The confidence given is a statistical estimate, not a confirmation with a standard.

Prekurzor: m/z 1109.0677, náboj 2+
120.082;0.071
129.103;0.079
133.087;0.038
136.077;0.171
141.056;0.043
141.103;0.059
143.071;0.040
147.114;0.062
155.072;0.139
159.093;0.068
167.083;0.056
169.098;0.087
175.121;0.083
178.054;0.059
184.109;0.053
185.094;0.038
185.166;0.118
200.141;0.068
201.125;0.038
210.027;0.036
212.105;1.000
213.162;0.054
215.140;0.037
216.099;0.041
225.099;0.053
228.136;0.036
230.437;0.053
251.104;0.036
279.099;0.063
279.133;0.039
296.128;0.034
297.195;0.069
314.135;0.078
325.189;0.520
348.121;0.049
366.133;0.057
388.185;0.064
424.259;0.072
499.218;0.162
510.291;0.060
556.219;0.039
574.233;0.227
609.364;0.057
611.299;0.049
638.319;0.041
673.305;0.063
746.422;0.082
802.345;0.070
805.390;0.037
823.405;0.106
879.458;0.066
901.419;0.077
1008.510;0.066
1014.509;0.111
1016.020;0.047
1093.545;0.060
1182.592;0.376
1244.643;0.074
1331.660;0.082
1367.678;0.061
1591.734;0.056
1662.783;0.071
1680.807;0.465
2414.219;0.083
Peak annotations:
y5 574.23
y6 +V 673.31
y7 +E 802.35
y8 +V 901.42
y9 +L 1014.51
y11 +PA 1182.59
y13 +GQ 1367.68
y16 +PSE 1680.81
b2 +VI 213.16
b4 +PN 424.26
y5-H2O 556.22
y16-H2O 1662.78
a2 185.17
int. PSE-H2O 296.13
int. PSE 314.14
int. IPN 325.19
int. PSEGQ 499.22
int. PALVEV 609.36
int. PNLPSE 638.32
Leading candidate: VIPNLPSEGQPALVEVHSMEA (prob. 0.99)
Elemental formula: C97H157N25O32S; Calculated mass: 2216.1147 Da; Error: +2.8 ppm; Cleavages seen: 10 of 20; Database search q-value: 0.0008; Source protein: Protein transport protein Sec16A (SEC16A, O15027); Residues: 1463-1483; Termini: one end was not made by the enzyme

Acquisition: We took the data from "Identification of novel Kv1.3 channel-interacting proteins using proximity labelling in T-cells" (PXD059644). Sample origin: Homo sapiens. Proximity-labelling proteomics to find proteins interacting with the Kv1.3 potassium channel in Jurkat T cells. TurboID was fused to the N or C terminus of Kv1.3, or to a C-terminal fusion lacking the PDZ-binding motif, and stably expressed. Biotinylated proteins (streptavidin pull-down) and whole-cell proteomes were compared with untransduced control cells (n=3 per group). Recorded for this sample: strain: Jurkat clone E6-1; material: cells; medium: RPMI-1640 with 10% FBS. Digestion protease: trypsin. Recorded on Q Exactive. Fragments with a clear isotope pattern were recalculated as singly charged ions.